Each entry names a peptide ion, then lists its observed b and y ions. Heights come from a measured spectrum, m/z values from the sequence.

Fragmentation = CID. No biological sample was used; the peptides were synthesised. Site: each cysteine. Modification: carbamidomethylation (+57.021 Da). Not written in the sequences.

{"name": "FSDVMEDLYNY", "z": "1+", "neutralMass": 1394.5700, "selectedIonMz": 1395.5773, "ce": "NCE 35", "peak_list": [[449.203, 11, "b4"], [459.187, 19, "y3"], [572.271, 15, "y4"], [580.244, 28, "b5"], [687.298, 29, "y5"], [709.286, 102, "b6"], [816.341, 63, "y6"], [824.313, 198, "b7"], [937.397, 521, "b8"], [947.382, 90, "y7"], [1046.450, 37, "y8"], [1100.460, 999, "b9"], [1161.477, 40, "y9"], [1214.503, 588, "b10"], [1248.509, 7, "y10"]]}

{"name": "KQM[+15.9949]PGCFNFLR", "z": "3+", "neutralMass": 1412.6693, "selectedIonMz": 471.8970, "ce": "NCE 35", "peak_list": [[129.084, 1, "b2^2"], [175.119, 103, "y1"], [202.602, 4, "b3^2"], [218.139, 23, "y3^2"], [251.128, 29, "b4^2"], [257.161, 49, "b2"], [275.161, 75, "y4^2"], [279.639, 219, "b5^2"], [288.203, 516, "y2"], [348.695, 326, "y5^2"], [359.654, 684, "b6^2"], [404.196, 691, "b3"], [428.710, 217, "y6^2"], [433.188, 517, "b7^2"], [435.271, 639, "y3"], [457.221, 69, "y7^2"], [490.210, 327, "b8^2"], [501.249, 30, "b4"], [505.747, 999, "y8^2"], [549.314, 769, "y4"], [558.270, 163, "b5"], [563.744, 167, "b9^2"], [579.265, 294, "y9^2"], [620.286, 93, "b10^2"], [643.294, 359, "y10^2"], [696.383, 599, "y5"], [718.301, 286, "b6"], [856.413, 102, "y6"], [865.370, 50, "b7"], [913.435, 5, "y7"], [979.412, 5, "b8"], [1126.481, 1, "b9"]]}

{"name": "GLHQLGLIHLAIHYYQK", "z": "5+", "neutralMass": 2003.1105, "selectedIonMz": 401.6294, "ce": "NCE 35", "peak_list": [[138.089, 2, "y2^2"], [147.113, 7, "y1"], [154.589, 2, "b3^2"], [171.113, 29, "b2"], [218.619, 6, "b4^2"], [219.621, 8, "y3^2"], [275.161, 44, "b5^2"], [275.171, 44, "y2"], [284.485, 6, "y6^3"], [301.153, 35, "y4^2"], [303.672, 13, "b6^2"], [308.164, 10, "y7^3"], [308.172, 10, "b3"], [323.859, 32, "b9^3"], [345.859, 38, "y8^3"], [360.214, 7, "b7^2"], [361.554, 4, "b10^3"], [369.682, 12, "y5^2"], [385.233, 28, "b11^3"], [391.545, 35, "y9^3"], [422.928, 2, "b12^3"], [426.224, 10, "y6^2"], [429.240, 151, "y10^3"], [436.230, 18, "b4"], [438.235, 16, "y3"], [461.743, 25, "y7^2"], [466.935, 82, "y11^3"], [468.614, 39, "b13^3"], [485.285, 12, "b9^2"], [485.942, 999, "y12^3"], [518.285, 60, "y8^2"], [523.636, 22, "y13^3"], [541.827, 2, "b10^2"], [549.314, 16, "b5"], [566.323, 7, "y14^3"], [577.323, 20, "b15^3"], [577.346, 20, "b11^2"], [586.814, 38, "y9^2"], [601.298, 24, "y4"], [606.336, 9, "b6"], [612.009, 2, "y15^3"], [633.888, 10, "b12^2"], [643.356, 20, "y10^2"], [699.898, 1, "y11^2"], [702.417, 2, "b13^2"], [719.420, 2, "b7"], [728.409, 1, "y12^2"], [738.357, 2, "y5"], [783.949, 1, "b14^2"], [784.951, 1, "y13^2"], [832.504, 1, "b8"], [851.441, 1, "y6"], [922.478, 1, "y7"], [1035.562, 1, "y8"]]}

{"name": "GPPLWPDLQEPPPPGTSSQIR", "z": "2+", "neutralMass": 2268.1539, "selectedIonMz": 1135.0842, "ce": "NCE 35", "peak_list": [[365.218, 21, "b4"], [416.262, 5, "y3"], [520.280, 29, "y10^2"], [551.298, 256, "b5"], [590.326, 10, "y5"], [633.328, 22, "y12^2"], [648.350, 20, "b6"], [691.373, 28, "y6"], [697.357, 17, "y13^2"], [748.395, 52, "y7"], [763.377, 102, "b7"], [811.413, 66, "y15^2"], [845.448, 145, "y8"], [859.939, 93, "y16^2"], [876.461, 89, "b8"], [942.500, 229, "y9"], [952.979, 332, "y17^2"], [1004.520, 262, "b9"], [1009.521, 38, "y18^2"], [1039.553, 293, "y10"], [1058.047, 134, "y19^2"], [1106.573, 256, "y20^2"], [1136.606, 33, "y11"], [1230.615, 113, "b11"], [1265.648, 275, "y12"], [1327.668, 91, "b12"], [1393.707, 100, "y13"], [1424.721, 66, "b13"], [1506.791, 238, "y14"], [1521.774, 24, "b14"], [1578.795, 11, "b15"], [1621.818, 28, "y15"], [1679.843, 26, "b16"], [1718.871, 999, "y16"], [1766.875, 142, "b17"], [1853.907, 14, "b18"], [1904.950, 33, "y17"], [1981.965, 15, "b19"]]}

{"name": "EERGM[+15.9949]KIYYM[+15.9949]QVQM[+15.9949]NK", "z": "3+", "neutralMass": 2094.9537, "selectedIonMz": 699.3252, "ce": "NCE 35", "peak_list": [[208.100, 6, "b3^2"], [236.611, 1, "b4^2"], [259.092, 8, "b2"], [261.156, 43, "y2"], [268.628, 2, "y4^2"], [310.129, 6, "b5^2"], [318.163, 1, "y5^2"], [374.176, 17, "b6^2"], [382.192, 10, "y6^2"], [408.191, 107, "y3"], [415.194, 52, "b3"], [430.718, 107, "b7^2"], [455.710, 72, "y7^2"], [472.215, 47, "b4"], [512.250, 60, "b8^2"], [536.250, 135, "y4"], [537.241, 111, "y8^2"], [593.782, 8, "b9^2"], [618.773, 59, "y9^2"], [619.250, 112, "b5"], [635.318, 999, "y5"], [667.299, 165, "b10^2"], [675.315, 28, "y10^2"], [731.329, 73, "b11^2"], [747.345, 142, "b6"], [763.377, 200, "y6"], [780.863, 148, "b12^2"], [812.880, 94, "y12^2"], [841.391, 33, "y13^2"], [844.892, 160, "b13^2"], [860.429, 118, "b7"], [910.412, 219, "y7"], [918.410, 75, "b14^2"], [919.442, 37, "y14^2"], [983.963, 3, "y15^2"], [1023.493, 71, "b8"], [1073.475, 139, "y8"], [1186.556, 23, "b9"], [1236.539, 84, "y9"], [1333.592, 6, "b10"], [1349.623, 7, "y10"], [1461.650, 2, "b11"], [1560.719, 4, "b12"], [1688.777, 1, "b13"]]}

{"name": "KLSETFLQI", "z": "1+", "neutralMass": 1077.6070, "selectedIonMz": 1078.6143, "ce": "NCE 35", "peak_list": [[329.218, 6, "b3"], [373.245, 14, "y3"], [458.261, 41, "b4"], [520.313, 12, "y4"], [559.309, 69, "b5"], [621.361, 21, "y5"], [706.377, 346, "b6"], [750.403, 7, "y6"], [819.461, 859, "b7"], [837.435, 30, "y7"], [947.520, 999, "b8"], [950.519, 34, "y8"]]}

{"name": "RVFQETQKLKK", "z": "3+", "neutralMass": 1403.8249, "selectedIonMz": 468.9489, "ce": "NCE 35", "peak_list": [[147.113, 84, "y1"], [202.126, 1, "b3^2"], [256.177, 37, "b2"], [258.697, 6, "y4^2"], [266.156, 19, "b4^2"], [275.208, 26, "y2"], [322.726, 12, "y5^2"], [330.677, 29, "b5^2"], [373.250, 156, "y6^2"], [381.201, 49, "b6^2"], [388.292, 61, "y3"], [403.245, 121, "b3"], [437.771, 10, "y7^2"], [445.230, 35, "b7^2"], [501.801, 6, "y8^2"], [509.277, 37, "b8^2"], [516.387, 80, "y4"], [531.304, 163, "b4"], [565.819, 352, "b9^2"], [575.335, 22, "y9^2"], [624.869, 20, "y10^2"], [629.867, 999, "b10^2"], [644.445, 66, "y5"], [660.346, 293, "b5"], [745.493, 51, "y6"], [761.394, 54, "b6"], [874.536, 15, "y7"], [889.453, 103, "b7"], [1002.594, 2, "y8"], [1017.548, 82, "b8"], [1130.632, 21, "b9"], [1149.663, 1, "y9"]]}

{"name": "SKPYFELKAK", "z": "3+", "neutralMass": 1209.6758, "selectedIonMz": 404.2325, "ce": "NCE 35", "peak_list": [[147.113, 10, "y1"], [157.097, 2, "b3^2"], [173.626, 1, "y3^2"], [216.134, 65, "b2"], [218.150, 11, "y2"], [230.168, 32, "y4^2"], [238.629, 1, "b4^2"], [294.689, 4, "y5^2"], [312.163, 5, "b5^2"], [313.187, 2, "b3"], [346.245, 18, "y3"], [368.224, 13, "y6^2"], [376.684, 15, "b6^2"], [433.226, 1, "b7^2"], [449.755, 10, "y7^2"], [459.329, 46, "y4"], [476.250, 9, "b4"], [497.274, 3, "b8^2"], [498.282, 999, "y8^2"], [532.792, 6, "b9^2"], [562.329, 8, "y9^2"], [588.372, 29, "y5"], [623.319, 10, "b5"], [735.440, 47, "y6"], [752.361, 15, "b6"], [865.445, 1, "b7"], [898.503, 6, "y7"], [993.540, 1, "b8"]]}

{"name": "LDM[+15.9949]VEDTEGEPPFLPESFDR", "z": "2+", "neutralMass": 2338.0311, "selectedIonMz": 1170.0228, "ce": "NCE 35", "peak_list": [[376.154, 5, "b3"], [437.214, 4, "y3"], [475.222, 7, "b4"], [524.246, 44, "y4"], [604.265, 11, "b5"], [653.289, 8, "y5"], [667.325, 3, "y11^2"], [719.292, 15, "b6"], [750.342, 410, "y6"], [760.357, 5, "y13^2"], [820.339, 19, "b7"], [863.426, 160, "y7"], [868.394, 3, "y15^2"], [949.382, 60, "b8"], [982.450, 11, "y17^2"], [1006.403, 34, "b9"], [1010.494, 16, "y8"], [1055.967, 9, "y18^2"], [1107.547, 61, "y9"], [1113.481, 2, "y19^2"], [1135.446, 456, "b10"], [1204.600, 999, "y10"], [1232.499, 13, "b11"], [1329.552, 4, "b12"], [1333.642, 27, "y11"], [1390.664, 84, "y12"], [1476.620, 73, "b13"], [1519.706, 25, "y13"], [1589.704, 175, "b14"], [1620.754, 20, "y14"], [1686.757, 2, "b15"], [1735.781, 13, "y15"], [1815.799, 12, "b16"], [1864.824, 6, "y16"], [1902.831, 1, "b17"], [1963.892, 2, "y17"]]}

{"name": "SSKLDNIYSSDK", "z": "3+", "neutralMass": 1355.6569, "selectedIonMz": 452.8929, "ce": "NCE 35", "peak_list": [[147.113, 13, "y1"], [152.087, 1, "b3^2"], [175.071, 8, "b2"], [175.090, 8, "y3^2"], [218.606, 7, "y4^2"], [262.140, 5, "y2"], [266.142, 3, "b5^2"], [300.137, 325, "y5^2"], [303.166, 34, "b3"], [323.164, 36, "b6^2"], [349.172, 54, "y3"], [356.679, 59, "y6^2"], [379.706, 367, "b7^2"], [413.701, 16, "y7^2"], [416.250, 18, "b4"], [436.204, 412, "y4"], [461.237, 67, "b8^2"], [471.214, 6, "y8^2"], [504.753, 33, "b9^2"], [527.756, 9, "y9^2"], [531.277, 28, "b5"], [548.269, 11, "b10^2"], [591.804, 41, "y10^2"], [599.267, 999, "y5"], [605.783, 12, "b11^2"], [635.320, 13, "y11^2"], [645.320, 350, "b6"], [712.351, 16, "y6"], [758.404, 211, "b7"], [826.394, 1, "y7"], [921.468, 3, "b8"]]}

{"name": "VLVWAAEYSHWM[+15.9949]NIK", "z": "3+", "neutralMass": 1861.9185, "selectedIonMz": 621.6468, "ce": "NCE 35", "peak_list": [[213.160, 67, "b2"], [260.197, 6, "y2"], [261.141, 3, "y4^2"], [312.228, 40, "b3"], [354.181, 2, "y5^2"], [374.240, 3, "y3"], [422.710, 15, "y6^2"], [466.226, 13, "y7^2"], [498.307, 23, "b4"], [521.275, 10, "y4"], [547.758, 25, "y8^2"], [569.345, 25, "b5"], [578.793, 16, "b10^2"], [612.279, 48, "y9^2"], [640.382, 8, "b6"], [647.798, 93, "y10^2"], [671.833, 5, "b11^2"], [683.316, 179, "y11^2"], [707.354, 10, "y5"], [745.350, 15, "b12^2"], [769.424, 14, "b7"], [776.356, 554, "y12^2"], [802.372, 11, "b13^2"], [825.890, 999, "y13^2"], [844.413, 4, "y6"], [858.914, 13, "b14^2"], [882.432, 52, "y14^2"], [931.445, 5, "y7"], [932.488, 10, "b8"], [1019.520, 1, "b9"], [1156.579, 1, "b10"], [1223.551, 1, "y9"], [1365.626, 1, "y11"], [1489.693, 1, "b12"]]}